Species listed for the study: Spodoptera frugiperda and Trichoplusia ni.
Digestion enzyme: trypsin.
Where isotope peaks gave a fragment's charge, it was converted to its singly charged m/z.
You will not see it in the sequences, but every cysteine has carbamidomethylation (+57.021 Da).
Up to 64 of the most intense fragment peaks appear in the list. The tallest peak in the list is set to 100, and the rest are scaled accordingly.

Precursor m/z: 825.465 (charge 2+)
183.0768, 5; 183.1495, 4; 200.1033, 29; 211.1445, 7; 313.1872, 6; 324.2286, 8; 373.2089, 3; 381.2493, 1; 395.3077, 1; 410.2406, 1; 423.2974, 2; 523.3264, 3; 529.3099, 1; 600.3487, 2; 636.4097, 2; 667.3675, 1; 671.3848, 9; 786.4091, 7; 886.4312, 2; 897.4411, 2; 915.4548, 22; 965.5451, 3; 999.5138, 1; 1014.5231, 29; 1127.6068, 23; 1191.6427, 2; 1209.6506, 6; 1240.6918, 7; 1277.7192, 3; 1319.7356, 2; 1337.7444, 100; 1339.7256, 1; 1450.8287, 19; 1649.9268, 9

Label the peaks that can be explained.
{"y12": 1337.7444, "b2": 200.1033, "y9": 1014.5231, "y10": 1127.6068, "y8": 915.4548, "y13": 1450.8287, "parent": 1649.9268, "y6": 671.3848, "int. LPL": 324.2286, "int. LP": 211.1445, "y7": 786.4091, "y11": 1240.6918, "b3": 313.1872, "b2-NH3": 183.0768, "int. LP-CO": 183.1495, "y3": 373.2089, "b12": 1277.7192, "b5": 523.3264, "int. PLLV": 423.2974, "y12-H2O": 1319.7356, "y5": 600.3487, "b6": 636.4097, "y8-H2O": 897.4411, "y4": 529.3099, "b4": 410.2406, "int. PLLVED": 667.3675}

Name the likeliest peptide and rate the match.
AQLPLLVEDAARPEK
Assignment confidence: 0.99

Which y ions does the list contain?
y3, y4, y5, y6, y7, y8, y9, y10, y11, y12 and y13.

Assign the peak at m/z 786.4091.
For m/z 786.4091, the assignment is y7: the last 7 residues (DAARPEK), charge 1+.